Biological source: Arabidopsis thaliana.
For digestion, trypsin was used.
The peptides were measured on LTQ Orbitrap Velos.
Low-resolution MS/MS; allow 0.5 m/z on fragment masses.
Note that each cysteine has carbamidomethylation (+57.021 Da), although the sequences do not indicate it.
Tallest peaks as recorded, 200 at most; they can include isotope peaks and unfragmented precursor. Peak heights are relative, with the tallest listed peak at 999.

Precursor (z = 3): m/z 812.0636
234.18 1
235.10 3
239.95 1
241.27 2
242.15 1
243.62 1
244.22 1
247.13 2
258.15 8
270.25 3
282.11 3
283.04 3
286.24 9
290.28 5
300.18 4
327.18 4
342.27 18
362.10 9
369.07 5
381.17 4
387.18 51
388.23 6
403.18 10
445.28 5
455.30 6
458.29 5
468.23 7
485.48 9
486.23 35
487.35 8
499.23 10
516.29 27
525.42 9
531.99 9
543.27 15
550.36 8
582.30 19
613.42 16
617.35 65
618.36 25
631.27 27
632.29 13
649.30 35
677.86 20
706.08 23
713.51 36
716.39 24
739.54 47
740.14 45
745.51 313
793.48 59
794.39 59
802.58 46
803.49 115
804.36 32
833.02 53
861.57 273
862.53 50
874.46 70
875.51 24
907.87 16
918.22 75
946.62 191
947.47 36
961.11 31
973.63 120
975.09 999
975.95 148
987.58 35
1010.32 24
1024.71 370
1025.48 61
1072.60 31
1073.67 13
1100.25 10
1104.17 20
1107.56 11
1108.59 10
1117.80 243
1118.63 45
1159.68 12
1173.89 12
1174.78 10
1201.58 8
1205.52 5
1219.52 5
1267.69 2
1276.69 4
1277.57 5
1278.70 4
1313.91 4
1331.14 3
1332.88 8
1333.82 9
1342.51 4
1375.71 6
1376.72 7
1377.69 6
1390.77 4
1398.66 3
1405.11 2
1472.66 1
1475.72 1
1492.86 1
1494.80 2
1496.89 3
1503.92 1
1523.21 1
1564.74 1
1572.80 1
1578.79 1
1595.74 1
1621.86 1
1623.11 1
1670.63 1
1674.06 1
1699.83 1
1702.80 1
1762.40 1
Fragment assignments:
387.18 b3
388.23 b3 isotope
486.23 b4
487.35 b4 isotope
677.86 y11++
713.51 b7
745.51 y20+++
833.02 y14++
861.57 y15++
918.22 y16++
946.62 y17++
975.09 y18++
1024.71 y19++
1117.80 y20++
Proposed peptides:
  SLWVGGIGPNVS(fo)KDDLEEEFSK - 30%
  SLWVGGIGPNVSKDDLEEEFS(fo)K - 10%
  something unlisted - 60%
Localization is not certain.